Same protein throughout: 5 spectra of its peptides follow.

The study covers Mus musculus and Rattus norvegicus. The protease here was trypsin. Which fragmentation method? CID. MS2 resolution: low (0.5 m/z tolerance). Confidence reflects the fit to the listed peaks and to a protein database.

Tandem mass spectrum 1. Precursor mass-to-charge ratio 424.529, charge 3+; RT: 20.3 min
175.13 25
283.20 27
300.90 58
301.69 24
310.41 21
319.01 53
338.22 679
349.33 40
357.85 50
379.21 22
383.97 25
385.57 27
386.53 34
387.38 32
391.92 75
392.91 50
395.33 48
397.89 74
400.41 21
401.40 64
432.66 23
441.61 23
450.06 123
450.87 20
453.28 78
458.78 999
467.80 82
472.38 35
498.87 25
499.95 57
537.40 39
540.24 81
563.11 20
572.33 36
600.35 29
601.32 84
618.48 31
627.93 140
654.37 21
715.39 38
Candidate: QFRGENSDYR, 99%
Marked peaks: 175.13 (y1), 338.22 (y2), 453.28 (y3), 458.78 (b8-H2O 2+), 467.80 (b8 2+), 498.87 (y8 2+), 540.24 (y4), 572.33 (y9 2+), 601.32 (b5-NH3), 618.48 (b5), 654.37 (y5)

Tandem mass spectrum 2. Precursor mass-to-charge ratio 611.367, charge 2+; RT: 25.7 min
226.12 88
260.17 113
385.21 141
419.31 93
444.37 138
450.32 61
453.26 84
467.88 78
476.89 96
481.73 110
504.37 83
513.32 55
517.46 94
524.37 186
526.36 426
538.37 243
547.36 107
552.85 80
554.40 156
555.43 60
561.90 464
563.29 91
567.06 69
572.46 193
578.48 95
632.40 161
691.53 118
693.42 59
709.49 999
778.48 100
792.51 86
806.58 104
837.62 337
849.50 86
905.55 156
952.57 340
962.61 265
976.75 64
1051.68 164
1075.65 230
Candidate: VAVDKHQALLK, 99%
Marked peaks: 260.17 (y2), 385.21 (b4), 419.31 (y7 2+), 444.37 (y4), 467.88 (y8-H2O 2+), 476.89 (y8 2+), 513.32 (b5), 517.46 (y9-H2O 2+), 526.36 (y9 2+), 538.37 (b10 2+), 552.85 (y10-H2O 2+), 554.40 (y5-H2O), 561.90 (y10 2+), 572.46 (y5), 632.40 (b6-H2O), 709.49 (y6), 778.48 (b7), 837.62 (y7), 849.50 (b8), 952.57 (y8), 962.61 (b9), 1051.68 (y9), 1075.65 (b10)

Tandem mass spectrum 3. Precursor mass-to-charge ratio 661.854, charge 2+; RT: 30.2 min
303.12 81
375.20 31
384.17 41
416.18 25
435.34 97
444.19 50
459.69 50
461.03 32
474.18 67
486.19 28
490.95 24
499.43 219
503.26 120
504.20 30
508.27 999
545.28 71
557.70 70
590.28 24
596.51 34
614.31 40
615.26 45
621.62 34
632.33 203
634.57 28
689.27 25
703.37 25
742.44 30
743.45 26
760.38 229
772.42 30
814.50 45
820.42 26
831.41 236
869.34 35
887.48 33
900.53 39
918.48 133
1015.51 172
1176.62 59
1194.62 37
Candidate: (-17.03)-QPVPSAQETVRK, 99%
Marked peaks: 303.12 (y2), 384.17 (y3-H2O), 416.18 (y7 2+), 459.69 (y8 2+), 474.18 (b5-H2O), 486.19 (y4-NH3), 499.43 (y9-H2O 2+), 503.26 (y4), 504.20 (y4 13C), 508.27 (y9 2+), 545.28 (b6-H2O), 557.70 (y10 2+), 614.31 (y5-H2O), 615.26 (y5-NH3), 632.33 (y5), 742.44 (y6-H2O), 760.38 (y6), 820.42 (b8), 831.41 (y7), 900.53 (y8-H2O), 918.48 (y8), 1015.51 (y9), 1176.62 (b11), 1194.62 (y11-NH3)

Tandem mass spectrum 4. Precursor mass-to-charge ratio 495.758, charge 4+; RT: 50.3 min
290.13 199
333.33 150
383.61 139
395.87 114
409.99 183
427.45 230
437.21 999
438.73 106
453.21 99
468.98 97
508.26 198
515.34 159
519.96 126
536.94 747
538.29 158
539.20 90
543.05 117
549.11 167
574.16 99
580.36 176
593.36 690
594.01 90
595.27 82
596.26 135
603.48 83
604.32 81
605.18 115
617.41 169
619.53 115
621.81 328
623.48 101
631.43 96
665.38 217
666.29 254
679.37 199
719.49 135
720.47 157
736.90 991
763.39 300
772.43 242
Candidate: KYLESVRPVLGDDAFDR, 99%
Marked peaks: 290.13 (y2), 437.21 (y3), 438.73 (b7 2+), 508.26 (y4), 536.94 (b9 2+), 593.36 (b10 2+), 621.81 (b11 2+), 679.37 (b12 2+), 720.47 (b6), 736.90 (b13 2+), 763.39 (b14-H2O 2+), 772.43 (b14 2+)

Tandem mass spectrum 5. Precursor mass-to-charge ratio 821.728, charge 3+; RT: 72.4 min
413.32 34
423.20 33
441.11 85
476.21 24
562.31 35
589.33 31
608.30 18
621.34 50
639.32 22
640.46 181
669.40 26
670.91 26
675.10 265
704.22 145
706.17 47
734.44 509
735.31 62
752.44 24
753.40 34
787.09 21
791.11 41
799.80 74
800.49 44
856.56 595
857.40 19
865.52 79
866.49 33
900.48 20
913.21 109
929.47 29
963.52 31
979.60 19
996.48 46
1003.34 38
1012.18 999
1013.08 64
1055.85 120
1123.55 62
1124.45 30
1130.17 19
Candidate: (-17.03)-QEISPTLLMGMRPLC(+57.02)SAQYER, 99%
Marked peaks: 423.20 (b4-H2O), 441.11 (b4), 562.31 (y9 2+), 621.34 (b6-H2O), 639.32 (b6), 640.46 (y10 2+), 670.91 (b12 2+), 675.10 (y17 3+), 704.22 (y18 3+), 706.17 (y11 2+), 734.44 (y12 2+), 752.44 (b7), 753.40 (y6), 799.80 (y13 2+), 856.56 (y14 2+), 865.52 (b8), 866.49 (b8 13C), 913.21 (y15 2+ or y7), 963.52 (y16 2+), 996.48 (b9), 1012.18 (y17 2+), 1055.85 (y18 2+), 1123.55 (y9), 1124.45 (y9 13C)

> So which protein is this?
Palmitoyl thioesterase CPT1C (Cpt1c, Q8BGD5, Mus musculus).

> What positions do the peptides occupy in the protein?
QPVPSAQETVRK (174-185), KYLESVRPVLGDDAFDR (185-201), QEISPTLLMGMRPLCSAQYER (288-308), VAVDKHQALLK (630-640), QFRGENSDYR (769-778).

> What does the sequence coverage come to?
Out of 798 residues, 70; that is 9%.